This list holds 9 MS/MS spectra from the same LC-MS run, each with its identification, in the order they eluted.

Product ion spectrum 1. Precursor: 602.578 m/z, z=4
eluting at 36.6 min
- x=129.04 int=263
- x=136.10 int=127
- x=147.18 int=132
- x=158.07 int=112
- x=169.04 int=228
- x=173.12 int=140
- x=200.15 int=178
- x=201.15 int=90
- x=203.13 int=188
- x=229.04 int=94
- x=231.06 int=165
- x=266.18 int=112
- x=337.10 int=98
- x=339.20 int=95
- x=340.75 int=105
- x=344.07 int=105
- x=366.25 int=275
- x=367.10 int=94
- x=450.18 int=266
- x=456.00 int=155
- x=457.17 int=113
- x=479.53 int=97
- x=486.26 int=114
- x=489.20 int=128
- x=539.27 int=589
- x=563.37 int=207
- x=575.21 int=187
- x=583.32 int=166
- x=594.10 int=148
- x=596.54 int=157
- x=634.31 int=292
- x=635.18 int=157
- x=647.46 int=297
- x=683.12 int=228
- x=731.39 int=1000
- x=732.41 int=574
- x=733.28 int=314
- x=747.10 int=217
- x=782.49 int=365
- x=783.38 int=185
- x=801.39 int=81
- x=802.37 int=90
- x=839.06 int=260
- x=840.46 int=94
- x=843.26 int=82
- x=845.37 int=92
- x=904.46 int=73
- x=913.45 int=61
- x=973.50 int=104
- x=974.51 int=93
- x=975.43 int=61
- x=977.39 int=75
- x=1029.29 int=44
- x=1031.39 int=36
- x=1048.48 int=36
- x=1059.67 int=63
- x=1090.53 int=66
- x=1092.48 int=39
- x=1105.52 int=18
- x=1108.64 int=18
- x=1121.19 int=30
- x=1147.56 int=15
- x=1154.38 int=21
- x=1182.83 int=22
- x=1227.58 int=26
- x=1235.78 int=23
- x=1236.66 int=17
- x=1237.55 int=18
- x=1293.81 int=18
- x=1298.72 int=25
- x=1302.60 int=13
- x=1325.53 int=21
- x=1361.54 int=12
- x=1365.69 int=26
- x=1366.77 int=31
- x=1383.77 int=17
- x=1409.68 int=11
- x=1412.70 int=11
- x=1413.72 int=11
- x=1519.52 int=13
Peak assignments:
- immonium Y, 136.10
- y1-NH3, 158.07
- b3²⁺, 169.04
- b2, 266.18
- b3, 337.10
- y7²⁺, 366.25
- y4, 450.18
- y5, 563.37
- b10²⁺, 583.32
- y6, 634.31
- y6 13C, 635.18
- b11²⁺, 647.46
- b12²⁺, 683.12
- y7, 731.39
- y7 13C, 732.41
- b13²⁺, 747.10
- b14²⁺, 782.49
- b15²⁺, 839.06
- b11, 1293.81
First choice: KHAYEKPTPIQAQAIPAIMSGR
How sure: almost certain
Explained intensity: 48%
Bond coverage: 11 of 21

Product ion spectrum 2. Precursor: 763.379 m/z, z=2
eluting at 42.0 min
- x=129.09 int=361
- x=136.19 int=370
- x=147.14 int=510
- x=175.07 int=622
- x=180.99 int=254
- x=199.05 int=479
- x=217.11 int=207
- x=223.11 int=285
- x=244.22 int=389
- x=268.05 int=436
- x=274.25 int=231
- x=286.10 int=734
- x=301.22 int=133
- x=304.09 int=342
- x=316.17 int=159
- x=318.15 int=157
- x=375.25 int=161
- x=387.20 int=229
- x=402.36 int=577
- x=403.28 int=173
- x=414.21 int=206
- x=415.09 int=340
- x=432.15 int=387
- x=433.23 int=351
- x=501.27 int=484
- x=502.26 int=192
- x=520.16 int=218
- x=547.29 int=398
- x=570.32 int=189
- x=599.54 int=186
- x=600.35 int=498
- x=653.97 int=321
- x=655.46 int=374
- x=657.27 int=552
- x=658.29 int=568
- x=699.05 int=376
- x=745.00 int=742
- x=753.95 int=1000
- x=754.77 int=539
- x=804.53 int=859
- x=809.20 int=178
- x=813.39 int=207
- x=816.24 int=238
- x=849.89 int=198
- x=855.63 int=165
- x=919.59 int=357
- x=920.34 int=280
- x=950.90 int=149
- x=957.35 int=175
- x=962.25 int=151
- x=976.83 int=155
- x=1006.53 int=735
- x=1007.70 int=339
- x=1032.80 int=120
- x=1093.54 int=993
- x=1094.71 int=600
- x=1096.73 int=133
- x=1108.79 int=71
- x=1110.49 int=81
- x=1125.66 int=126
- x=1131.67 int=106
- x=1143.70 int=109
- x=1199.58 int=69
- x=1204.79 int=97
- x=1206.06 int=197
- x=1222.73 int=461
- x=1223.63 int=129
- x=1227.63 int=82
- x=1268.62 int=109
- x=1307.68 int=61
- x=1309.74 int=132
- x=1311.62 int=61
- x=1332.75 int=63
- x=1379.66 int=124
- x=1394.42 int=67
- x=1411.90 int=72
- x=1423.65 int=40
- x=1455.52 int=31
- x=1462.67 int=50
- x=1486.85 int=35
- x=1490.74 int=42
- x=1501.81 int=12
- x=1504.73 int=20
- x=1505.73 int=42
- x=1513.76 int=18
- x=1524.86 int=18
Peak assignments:
- y1, 175.07
- b2-H2O, 199.05
- b2, 217.11
- y2, 274.25
- b3-H2O, 286.10
- b3, 304.09
- y3, 402.36
- y3 13C, 403.28
- b4-H2O, 415.09
- y4, 501.27
- y4 13C, 502.26
- b5, 520.16
- y10²⁺, 547.29
- y5, 600.35
- y12²⁺, 655.46
- y13²⁺, 699.05
- y7, 804.53
- y8, 919.59
- y9, 1006.53
- y9 13C, 1007.70
- y10, 1093.54
- y10 13C, 1094.71
- y11, 1222.73
- y11 13C, 1223.63
- y12, 1309.74
- y13-NH3, 1379.66
First choice: [+42.0106]-SSSESSDGFVVKVR
How sure: almost certain
Explained intensity: 47%
Bond coverage: 12 of 13

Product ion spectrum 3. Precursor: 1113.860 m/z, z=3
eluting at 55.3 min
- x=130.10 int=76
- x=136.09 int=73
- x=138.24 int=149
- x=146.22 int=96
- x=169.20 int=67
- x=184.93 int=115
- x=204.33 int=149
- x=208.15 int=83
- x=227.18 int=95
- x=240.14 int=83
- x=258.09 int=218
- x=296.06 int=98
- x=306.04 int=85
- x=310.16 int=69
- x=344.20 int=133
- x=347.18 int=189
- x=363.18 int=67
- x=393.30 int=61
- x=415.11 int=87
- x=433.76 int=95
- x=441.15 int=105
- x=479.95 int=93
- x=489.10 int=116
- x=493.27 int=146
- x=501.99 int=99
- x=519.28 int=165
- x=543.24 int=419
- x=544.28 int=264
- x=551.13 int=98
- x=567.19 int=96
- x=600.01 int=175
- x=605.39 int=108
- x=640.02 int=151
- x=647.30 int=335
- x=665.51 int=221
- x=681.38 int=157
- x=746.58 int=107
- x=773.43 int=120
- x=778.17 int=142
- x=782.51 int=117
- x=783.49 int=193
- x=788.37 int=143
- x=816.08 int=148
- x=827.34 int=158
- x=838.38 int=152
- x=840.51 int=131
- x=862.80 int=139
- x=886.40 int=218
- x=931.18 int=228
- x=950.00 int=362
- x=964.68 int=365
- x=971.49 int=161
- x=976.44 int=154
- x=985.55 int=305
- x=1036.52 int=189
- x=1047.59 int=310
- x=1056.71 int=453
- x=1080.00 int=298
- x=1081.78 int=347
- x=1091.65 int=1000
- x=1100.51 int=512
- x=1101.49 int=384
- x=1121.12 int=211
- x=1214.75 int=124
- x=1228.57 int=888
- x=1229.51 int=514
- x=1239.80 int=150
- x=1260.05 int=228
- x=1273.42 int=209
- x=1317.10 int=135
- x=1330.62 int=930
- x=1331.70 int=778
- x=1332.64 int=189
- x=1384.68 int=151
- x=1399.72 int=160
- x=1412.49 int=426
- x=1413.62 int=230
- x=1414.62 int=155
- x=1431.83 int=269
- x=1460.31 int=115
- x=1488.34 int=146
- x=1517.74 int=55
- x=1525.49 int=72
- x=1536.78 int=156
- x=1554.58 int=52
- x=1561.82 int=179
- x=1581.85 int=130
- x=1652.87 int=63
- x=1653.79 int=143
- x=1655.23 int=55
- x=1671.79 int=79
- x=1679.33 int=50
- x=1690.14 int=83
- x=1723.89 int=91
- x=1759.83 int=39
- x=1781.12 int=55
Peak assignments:
- y1-NH3, 130.10
- b3²⁺, 208.15
- y2-H2O or a2, 258.09
- y3, 347.18
- b3, 415.11
- b8²⁺, 493.27
- b4, 543.24
- y6, 647.30
- y7, 746.58
- b7, 886.40
- y19²⁺, 964.68
- y9, 976.44
- b8, 985.55
- y10, 1047.59
- y21²⁺, 1056.71
- b9, 1100.51
- b9 13C, 1101.49
- b10, 1228.57
- b10 13C, 1229.51
- y13, 1330.62
- y13 13C, 1331.70
- a12, 1384.68
- b12, 1412.49
- b12 13C, 1413.62
- y14, 1431.83
- b28-H2O²⁺, 1488.34
- y16-NH3, 1671.79
- y17, 1759.83
First choice: REEQPMDVDQPSPAAQETPSVATEVTQAAEK
How sure: almost certain
Explained intensity: 46%
Bond coverage: 15 of 30

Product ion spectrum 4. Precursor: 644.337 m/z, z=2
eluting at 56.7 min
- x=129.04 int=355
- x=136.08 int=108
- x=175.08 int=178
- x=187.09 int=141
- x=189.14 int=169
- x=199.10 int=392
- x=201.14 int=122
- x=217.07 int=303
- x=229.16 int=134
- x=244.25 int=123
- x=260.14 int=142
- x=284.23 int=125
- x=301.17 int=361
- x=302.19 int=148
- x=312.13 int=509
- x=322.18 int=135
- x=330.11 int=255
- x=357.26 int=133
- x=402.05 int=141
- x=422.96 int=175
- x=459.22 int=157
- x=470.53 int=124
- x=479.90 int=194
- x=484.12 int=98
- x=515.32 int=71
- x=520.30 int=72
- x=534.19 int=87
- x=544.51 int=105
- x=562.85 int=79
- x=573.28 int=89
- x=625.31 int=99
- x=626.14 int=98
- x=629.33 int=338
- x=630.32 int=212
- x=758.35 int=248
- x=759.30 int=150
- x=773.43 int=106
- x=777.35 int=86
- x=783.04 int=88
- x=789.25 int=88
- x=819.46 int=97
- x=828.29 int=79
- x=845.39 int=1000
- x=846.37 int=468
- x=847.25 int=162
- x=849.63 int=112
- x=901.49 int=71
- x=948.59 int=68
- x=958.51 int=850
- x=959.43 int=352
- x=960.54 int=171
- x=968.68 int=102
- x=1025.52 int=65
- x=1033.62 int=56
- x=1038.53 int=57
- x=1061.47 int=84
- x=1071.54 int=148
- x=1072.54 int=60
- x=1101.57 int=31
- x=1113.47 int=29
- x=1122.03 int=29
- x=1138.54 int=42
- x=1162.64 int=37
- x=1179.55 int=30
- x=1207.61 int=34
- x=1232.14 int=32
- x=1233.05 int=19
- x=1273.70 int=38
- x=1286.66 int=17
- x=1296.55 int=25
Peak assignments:
- y1, 175.08
- a2, 189.14
- b2-H2O, 199.10
- b2, 217.07
- b3-H2O, 312.13
- y2, 322.18
- b3, 330.11
- y3, 459.22
- y8²⁺, 479.90
- y5, 629.33
- y6, 758.35
- y6 13C, 759.30
- y7-NH3, 828.29
- y7, 845.39
- y7 13C, 846.37
- b9-H2O, 948.59
- y8, 958.51
- y8 13C, 959.43
- y9, 1071.54
- y9 13C, 1072.54
- b10, 1113.47
First choice: DTILSEGLHFR
How sure: almost certain
Explained intensity: 55%
Bond coverage: 8 of 10

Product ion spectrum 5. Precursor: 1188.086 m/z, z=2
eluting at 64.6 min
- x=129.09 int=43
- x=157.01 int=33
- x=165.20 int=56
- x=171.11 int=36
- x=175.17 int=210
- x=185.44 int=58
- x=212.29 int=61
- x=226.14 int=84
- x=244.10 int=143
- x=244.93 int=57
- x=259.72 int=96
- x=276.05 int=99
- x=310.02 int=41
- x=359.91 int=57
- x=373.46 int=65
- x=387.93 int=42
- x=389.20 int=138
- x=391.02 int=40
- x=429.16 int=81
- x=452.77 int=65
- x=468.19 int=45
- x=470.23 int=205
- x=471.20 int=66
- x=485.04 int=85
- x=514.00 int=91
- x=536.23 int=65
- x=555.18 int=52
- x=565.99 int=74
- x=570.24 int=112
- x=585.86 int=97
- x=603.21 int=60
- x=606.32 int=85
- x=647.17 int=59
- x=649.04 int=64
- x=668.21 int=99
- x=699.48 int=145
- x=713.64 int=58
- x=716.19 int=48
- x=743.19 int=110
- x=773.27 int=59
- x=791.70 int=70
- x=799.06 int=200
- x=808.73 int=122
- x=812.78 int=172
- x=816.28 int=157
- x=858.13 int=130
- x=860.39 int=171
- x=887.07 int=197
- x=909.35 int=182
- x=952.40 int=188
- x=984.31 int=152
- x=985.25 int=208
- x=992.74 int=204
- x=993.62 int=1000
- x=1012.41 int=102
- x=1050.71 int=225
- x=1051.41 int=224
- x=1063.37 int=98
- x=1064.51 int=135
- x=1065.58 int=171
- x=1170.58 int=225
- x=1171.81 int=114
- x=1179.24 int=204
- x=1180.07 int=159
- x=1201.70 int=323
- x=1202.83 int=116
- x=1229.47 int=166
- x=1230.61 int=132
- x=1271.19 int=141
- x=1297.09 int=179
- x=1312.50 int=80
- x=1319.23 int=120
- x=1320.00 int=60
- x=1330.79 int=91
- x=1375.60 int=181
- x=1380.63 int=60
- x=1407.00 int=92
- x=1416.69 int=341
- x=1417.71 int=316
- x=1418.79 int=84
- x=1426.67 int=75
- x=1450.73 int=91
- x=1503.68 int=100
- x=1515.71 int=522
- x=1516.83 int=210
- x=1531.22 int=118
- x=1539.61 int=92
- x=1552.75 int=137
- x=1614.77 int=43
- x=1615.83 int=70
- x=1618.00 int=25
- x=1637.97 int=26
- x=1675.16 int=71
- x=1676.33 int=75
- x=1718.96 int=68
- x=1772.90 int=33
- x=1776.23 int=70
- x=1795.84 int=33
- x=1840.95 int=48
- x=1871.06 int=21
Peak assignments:
- y1, 175.17
- b2, 276.05
- y3, 389.20
- b4-H2O, 470.23
- y4, 536.23
- b5, 603.21
- y14-H2O²⁺, 799.06
- b8, 860.39
- y16²⁺, 887.07
- y19²⁺, 1050.71
- y9, 1064.51
- p-H2O²⁺, 1179.24
- y10, 1201.70
- y10 13C, 1202.83
- y12, 1416.69
- y12 13C, 1417.71
- y13, 1515.71
- y13 13C, 1516.83
- y14, 1614.77
- y16, 1772.90
- y17-NH3, 1871.06
First choice: FQDPDSAVVSQHLTNTVFVDR
How sure: almost certain
Explained intensity: 31%
Bond coverage: 10 of 20

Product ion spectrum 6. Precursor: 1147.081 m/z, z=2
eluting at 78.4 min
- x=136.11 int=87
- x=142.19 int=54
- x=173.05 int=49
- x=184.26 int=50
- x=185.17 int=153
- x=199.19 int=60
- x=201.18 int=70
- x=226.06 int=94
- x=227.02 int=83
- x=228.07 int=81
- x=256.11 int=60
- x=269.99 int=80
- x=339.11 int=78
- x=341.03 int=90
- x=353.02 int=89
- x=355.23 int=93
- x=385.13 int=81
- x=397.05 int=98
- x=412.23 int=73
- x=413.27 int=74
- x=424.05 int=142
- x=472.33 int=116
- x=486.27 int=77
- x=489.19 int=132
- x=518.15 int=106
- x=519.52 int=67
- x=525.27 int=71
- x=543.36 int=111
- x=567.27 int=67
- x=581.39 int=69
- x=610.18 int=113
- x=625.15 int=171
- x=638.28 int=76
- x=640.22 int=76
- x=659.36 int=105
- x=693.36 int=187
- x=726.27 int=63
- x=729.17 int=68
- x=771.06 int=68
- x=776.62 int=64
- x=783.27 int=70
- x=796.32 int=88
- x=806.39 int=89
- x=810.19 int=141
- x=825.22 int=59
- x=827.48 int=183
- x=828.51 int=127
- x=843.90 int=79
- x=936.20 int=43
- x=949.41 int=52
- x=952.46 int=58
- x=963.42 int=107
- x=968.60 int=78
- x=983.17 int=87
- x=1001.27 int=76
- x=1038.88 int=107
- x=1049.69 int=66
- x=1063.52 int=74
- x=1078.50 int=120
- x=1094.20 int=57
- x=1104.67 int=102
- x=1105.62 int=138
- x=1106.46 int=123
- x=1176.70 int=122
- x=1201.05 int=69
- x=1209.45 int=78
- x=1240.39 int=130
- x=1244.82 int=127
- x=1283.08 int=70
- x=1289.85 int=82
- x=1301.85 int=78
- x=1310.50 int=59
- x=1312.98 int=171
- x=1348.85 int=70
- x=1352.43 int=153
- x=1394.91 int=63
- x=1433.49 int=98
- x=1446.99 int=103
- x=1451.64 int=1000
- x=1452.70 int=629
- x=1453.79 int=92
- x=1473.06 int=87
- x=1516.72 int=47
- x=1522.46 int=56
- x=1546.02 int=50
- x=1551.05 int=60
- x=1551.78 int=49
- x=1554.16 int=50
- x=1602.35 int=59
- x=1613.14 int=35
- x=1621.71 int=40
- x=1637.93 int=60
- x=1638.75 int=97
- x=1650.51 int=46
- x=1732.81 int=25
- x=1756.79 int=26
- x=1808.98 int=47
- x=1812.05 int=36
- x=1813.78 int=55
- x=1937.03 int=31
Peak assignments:
- immonium Y, 136.11
- b2, 185.17
- b3, 256.11
- b4, 385.13
- y4-NH3, 472.33
- b5, 486.27
- y4, 489.19
- b6-H2O, 525.27
- b6, 543.36
- b7-H2O, 638.28
- y6, 659.36
- y8, 827.48
- y10, 1104.67
- b13, 1352.43
- y13, 1451.64
- y13 13C, 1452.70
- y15, 1637.93
- y16-H2O, 1732.81
First choice: ALAETGISVPSYYNPAAVNPMK
How sure: almost certain
Explained intensity: 33%
Bond coverage: 12 of 21

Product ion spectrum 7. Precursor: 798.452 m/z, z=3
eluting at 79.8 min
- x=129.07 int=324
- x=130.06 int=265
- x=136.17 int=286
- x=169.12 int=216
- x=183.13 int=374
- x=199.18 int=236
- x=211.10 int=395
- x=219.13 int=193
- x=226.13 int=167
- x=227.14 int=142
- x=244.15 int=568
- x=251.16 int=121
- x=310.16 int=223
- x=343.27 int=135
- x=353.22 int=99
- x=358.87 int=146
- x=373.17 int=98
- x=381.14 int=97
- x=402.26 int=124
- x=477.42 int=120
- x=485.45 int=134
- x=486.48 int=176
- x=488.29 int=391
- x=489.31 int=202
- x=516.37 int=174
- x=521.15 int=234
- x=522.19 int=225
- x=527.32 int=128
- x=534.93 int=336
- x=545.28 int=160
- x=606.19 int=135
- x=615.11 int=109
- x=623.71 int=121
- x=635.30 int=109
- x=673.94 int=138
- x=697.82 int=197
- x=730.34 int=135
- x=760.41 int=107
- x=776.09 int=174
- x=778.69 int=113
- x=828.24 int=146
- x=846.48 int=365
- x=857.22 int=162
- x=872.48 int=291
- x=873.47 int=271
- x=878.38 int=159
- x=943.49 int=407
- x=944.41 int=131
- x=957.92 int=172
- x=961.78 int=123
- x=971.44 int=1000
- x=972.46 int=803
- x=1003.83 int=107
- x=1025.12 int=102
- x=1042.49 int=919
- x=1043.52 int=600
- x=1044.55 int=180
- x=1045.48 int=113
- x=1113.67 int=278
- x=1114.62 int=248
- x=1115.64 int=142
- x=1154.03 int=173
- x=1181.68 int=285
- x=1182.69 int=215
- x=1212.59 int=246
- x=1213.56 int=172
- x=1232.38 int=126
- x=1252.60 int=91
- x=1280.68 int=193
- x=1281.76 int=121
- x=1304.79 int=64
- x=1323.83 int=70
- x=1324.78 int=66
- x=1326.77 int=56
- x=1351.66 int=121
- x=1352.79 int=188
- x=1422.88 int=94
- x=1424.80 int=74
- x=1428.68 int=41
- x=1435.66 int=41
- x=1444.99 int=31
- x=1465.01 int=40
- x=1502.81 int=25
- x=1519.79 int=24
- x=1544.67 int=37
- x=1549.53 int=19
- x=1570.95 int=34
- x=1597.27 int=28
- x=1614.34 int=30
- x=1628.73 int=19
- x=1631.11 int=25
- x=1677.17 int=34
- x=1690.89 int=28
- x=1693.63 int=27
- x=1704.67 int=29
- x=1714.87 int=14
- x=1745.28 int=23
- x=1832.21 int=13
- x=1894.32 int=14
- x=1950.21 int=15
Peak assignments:
- y1-H2O, 129.07
- a2, 199.18
- y2-H2O, 226.13
- y2, 244.15
- y3-H2O, 373.17
- b9²⁺, 486.48
- y4, 488.29
- b10²⁺, 534.93
- y8, 846.48
- b8, 872.48
- a9, 943.49
- b9, 971.44
- y10, 1042.49
- y10 13C, 1043.52
- y11, 1113.67
- y11 13C, 1114.62
- b11, 1181.68
- b11 13C, 1182.69
- y12, 1212.59
- y12 13C, 1213.56
- b12, 1280.68
- b12 13C, 1281.76
- b13, 1351.66
- y14, 1422.88
First choice: IIERDTSGVPIVAPVSTGLPFPK
How sure: highly likely
Explained intensity: 45%
Bond coverage: 9 of 22

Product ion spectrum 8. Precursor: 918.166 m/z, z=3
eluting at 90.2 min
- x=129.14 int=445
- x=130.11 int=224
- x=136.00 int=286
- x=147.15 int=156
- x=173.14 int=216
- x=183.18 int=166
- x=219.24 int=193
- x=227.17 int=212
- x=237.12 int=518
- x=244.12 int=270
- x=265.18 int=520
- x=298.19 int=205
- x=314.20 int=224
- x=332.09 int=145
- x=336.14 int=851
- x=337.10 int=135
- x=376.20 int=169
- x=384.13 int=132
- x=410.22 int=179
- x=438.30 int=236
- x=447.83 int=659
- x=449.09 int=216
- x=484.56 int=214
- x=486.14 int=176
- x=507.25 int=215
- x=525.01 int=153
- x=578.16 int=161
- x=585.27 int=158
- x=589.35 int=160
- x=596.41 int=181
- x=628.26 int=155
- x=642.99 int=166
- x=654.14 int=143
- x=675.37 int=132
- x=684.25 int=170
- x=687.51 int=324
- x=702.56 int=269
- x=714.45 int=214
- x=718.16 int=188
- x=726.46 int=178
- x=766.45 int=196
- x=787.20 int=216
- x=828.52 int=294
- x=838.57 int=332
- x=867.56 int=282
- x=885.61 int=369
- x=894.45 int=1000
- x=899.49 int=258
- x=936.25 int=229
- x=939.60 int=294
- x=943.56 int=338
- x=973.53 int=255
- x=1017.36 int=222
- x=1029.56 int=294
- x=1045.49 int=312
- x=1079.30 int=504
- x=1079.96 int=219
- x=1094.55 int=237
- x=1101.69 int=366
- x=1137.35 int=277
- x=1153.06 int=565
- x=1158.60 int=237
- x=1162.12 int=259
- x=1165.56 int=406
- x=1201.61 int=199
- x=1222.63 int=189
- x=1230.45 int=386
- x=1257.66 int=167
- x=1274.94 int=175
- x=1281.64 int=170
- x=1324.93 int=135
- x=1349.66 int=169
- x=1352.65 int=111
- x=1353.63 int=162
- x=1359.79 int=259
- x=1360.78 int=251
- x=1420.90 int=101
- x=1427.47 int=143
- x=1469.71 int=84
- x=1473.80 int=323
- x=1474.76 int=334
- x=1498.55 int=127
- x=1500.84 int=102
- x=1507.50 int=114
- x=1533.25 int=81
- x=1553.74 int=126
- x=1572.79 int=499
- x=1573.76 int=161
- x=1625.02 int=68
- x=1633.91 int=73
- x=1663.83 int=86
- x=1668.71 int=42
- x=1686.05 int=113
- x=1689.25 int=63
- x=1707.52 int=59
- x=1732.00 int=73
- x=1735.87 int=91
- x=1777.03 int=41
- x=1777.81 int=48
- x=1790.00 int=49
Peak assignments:
- y1-H2O, 129.14
- immonium Y, 136.00
- y1, 147.15
- a2, 237.12
- b2, 265.18
- b3, 336.14
- b4, 449.09
- y5, 589.35
- b5, 596.41
- y6, 702.56
- y15²⁺, 787.20
- b8, 867.56
- y18²⁺, 943.56
- y9, 973.53
- y20²⁺, 1029.56
- y21²⁺, 1079.30
- y11, 1101.69
- y22²⁺, 1153.06
- y12 or b24-H2O²⁺, 1230.45
- y13, 1359.79
- y13 13C, 1360.78
- y14, 1473.80
- y14 13C, 1474.76
- y15, 1572.79
- y15 13C, 1573.76
- b15-H2O, 1633.91
- y16, 1686.05
First choice: TYALFVGDTVLVNEEGAATVLTNVKK
How sure: almost certain
Explained intensity: 38%
Bond coverage: 15 of 25

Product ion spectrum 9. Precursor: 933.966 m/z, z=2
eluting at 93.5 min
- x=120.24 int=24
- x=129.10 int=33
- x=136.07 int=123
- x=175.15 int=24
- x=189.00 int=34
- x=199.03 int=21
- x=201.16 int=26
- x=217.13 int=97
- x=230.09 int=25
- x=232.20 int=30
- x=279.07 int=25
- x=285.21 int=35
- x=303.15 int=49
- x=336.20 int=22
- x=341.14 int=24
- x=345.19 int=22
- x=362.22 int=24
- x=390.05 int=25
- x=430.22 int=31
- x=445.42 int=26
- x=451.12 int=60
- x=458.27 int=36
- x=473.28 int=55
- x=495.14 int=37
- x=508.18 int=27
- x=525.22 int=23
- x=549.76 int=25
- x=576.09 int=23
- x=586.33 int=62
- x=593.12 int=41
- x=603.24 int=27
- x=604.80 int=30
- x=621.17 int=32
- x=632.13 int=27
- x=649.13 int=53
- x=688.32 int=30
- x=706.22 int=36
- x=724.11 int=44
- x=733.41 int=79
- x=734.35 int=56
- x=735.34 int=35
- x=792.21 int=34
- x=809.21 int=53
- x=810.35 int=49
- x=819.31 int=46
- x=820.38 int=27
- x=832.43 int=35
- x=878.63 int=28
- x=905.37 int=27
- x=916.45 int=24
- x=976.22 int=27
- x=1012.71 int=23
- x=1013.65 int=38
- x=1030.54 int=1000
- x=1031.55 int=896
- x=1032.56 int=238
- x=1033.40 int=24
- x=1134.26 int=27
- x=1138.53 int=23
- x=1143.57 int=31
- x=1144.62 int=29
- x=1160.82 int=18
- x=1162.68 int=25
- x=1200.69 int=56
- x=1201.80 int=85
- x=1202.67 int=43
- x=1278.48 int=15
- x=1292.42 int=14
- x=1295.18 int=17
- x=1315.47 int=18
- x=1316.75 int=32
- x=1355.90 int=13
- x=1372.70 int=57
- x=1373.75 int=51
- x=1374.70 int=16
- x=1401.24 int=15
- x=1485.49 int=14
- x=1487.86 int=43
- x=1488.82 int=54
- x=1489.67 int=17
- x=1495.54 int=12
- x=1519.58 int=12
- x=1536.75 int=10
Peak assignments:
- immonium Y, 136.07
- y1, 175.15
- a2, 189.00
- b2-H2O, 199.03
- b2, 217.13
- y2, 232.20
- y3-H2O, 285.21
- y3, 303.15
- b3-H2O, 362.22
- y5, 473.28
- b4, 495.14
- y6, 586.33
- b6-H2O, 649.13
- b7-H2O, 706.22
- b7, 724.11
- y7, 733.41
- a8, 809.21
- b8-H2O, 819.31
- b8-H2O 13C, 820.38
- y8, 832.43
- y10, 1030.54
- y11, 1143.57
- y12, 1200.69
- y14, 1372.70
- y14 13C, 1373.75
- y15, 1487.86
First choice: SEYDGDGIPTVFIAVAGR
How sure: almost certain
Explained intensity: 45%
Bond coverage: 13 of 17

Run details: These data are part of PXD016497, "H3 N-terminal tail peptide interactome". Sample source (organism): Xenopus laevis. Conditions of this sample: material: egg extract; extract: biotinylated H3.3 N-terminal tail peptide pull-down, streptavidin beads. Digestion enzyme: trypsin. Instrument and fragmentation method: Orbitrap Fusion, HCD. Fragment masses are of low resolution, good to about 0.5 m/z.